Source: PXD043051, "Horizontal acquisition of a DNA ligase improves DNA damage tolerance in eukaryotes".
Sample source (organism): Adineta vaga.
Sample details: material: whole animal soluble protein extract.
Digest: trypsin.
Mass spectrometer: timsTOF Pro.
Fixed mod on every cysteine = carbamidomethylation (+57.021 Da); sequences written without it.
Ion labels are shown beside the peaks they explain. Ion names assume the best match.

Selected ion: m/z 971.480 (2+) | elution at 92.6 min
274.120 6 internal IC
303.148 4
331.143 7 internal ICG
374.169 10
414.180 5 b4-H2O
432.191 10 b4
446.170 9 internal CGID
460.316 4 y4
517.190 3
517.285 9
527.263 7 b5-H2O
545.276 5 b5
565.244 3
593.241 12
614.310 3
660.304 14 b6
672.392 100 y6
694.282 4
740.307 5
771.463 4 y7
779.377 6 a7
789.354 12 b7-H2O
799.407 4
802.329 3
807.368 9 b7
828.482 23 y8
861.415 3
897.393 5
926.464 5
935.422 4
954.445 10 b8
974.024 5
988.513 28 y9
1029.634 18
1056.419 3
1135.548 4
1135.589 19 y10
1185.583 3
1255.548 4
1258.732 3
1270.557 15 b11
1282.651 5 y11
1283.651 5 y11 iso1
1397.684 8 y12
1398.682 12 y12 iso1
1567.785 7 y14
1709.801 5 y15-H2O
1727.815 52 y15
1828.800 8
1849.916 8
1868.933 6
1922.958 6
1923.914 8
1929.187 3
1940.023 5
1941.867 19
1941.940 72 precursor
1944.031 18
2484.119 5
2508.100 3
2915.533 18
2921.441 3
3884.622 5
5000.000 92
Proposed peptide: TICGIDFFCGVPDSLLK (very high)
Monoisotopic mass: 1940.9376 Da
Source protein: 2-hydroxyacyl-CoA lyase 2 (XAT740_LOCUS52278, A0A816DJE9)
Protein positions: 74-90
Measured neutral mass: 1940.945 Da